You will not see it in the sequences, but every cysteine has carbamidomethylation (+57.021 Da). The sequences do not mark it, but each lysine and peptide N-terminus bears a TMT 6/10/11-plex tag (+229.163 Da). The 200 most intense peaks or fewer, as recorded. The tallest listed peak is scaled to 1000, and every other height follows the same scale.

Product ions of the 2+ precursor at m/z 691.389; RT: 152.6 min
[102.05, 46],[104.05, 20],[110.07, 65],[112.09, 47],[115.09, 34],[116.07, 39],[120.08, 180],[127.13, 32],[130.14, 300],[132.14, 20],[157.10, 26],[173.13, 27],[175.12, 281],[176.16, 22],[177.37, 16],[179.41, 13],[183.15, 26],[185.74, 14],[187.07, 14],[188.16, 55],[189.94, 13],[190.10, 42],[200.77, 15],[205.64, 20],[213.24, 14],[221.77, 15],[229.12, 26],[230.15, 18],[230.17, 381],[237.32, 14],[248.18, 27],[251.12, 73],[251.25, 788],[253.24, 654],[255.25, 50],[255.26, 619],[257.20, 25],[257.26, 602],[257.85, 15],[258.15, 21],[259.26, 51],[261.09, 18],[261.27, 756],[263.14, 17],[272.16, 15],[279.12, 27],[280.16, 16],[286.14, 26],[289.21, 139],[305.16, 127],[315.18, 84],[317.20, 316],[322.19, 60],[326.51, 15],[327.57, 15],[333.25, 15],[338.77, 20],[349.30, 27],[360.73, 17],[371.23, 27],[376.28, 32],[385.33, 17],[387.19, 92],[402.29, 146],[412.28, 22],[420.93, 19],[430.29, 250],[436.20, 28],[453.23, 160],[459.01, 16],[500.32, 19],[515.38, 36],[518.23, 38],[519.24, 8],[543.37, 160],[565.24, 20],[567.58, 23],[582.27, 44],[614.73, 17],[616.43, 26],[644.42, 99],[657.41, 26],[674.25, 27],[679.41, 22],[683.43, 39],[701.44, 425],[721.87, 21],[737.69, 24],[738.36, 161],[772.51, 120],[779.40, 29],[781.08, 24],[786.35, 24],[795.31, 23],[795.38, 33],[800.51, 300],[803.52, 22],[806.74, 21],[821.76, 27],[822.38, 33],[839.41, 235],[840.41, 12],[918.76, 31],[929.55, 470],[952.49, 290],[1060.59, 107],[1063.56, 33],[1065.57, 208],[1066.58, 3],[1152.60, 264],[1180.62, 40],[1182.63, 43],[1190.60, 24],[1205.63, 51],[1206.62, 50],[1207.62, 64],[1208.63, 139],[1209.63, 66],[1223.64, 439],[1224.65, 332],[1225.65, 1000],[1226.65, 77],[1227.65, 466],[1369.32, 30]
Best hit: SIITGVEMFR - very strong
Modified residues: only the fixed ones
Protein: Elongation factor Tu, mitochondrial (MGAL_10B052720, A0A8B6EGY0)
Protein positions: 295-304
Order not fixed by the main ion series: none
Peak labels: 175.12 -> y1, 322.19 -> y2, 453.23 -> y3, 582.27 -> y4, 738.36 -> y6, 839.41 -> y7, 952.49 -> y8, 1065.57 -> y9, 317.20 -> b1, 430.29 -> b2, 543.37 -> b3, 644.42 -> b4, 701.44 -> b5, 800.51 -> b6, 929.55 -> b7, 1060.59 -> b8, 305.16 -> y2-NH3, 436.20 -> y3-NH3, 565.24 -> y4-NH3, 822.38 -> y7-NH3, 412.28 -> b2-H2O, 683.43 -> b5-H2O, 289.21 -> a1, 402.29 -> a2, 515.38 -> a3, 616.43 -> a4, 772.51 -> a6, 258.15 -> int(TGV), 272.16 -> int(ITG), 286.14 -> int(GVE), 371.23 -> int(ITGV), 387.19 -> int(TGVE), 102.05 -> imm. E, 104.05 -> imm. M, 112.09 -> imm. R-NH3, 120.08 -> imm. F, 230.17 -> cleaved tag, 127.13 -> reporter, 130.14 -> reporter, 840.41 -> y7 iso1, 1066.58 -> y9 iso1

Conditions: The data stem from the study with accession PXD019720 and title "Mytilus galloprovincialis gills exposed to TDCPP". Material from Mytilus galloprovincialis was analysed. The sample: run type: fraction series; material: gills; mixed conditions: control, solvent control (acetone) and TDCPP 10 µg/L at 7 and 28 days; extract: high pH reversed-phase peptide fraction; fraction: fraction 7. The proteins had been digested by trypsin. Run on LTQ Orbitrap Elite.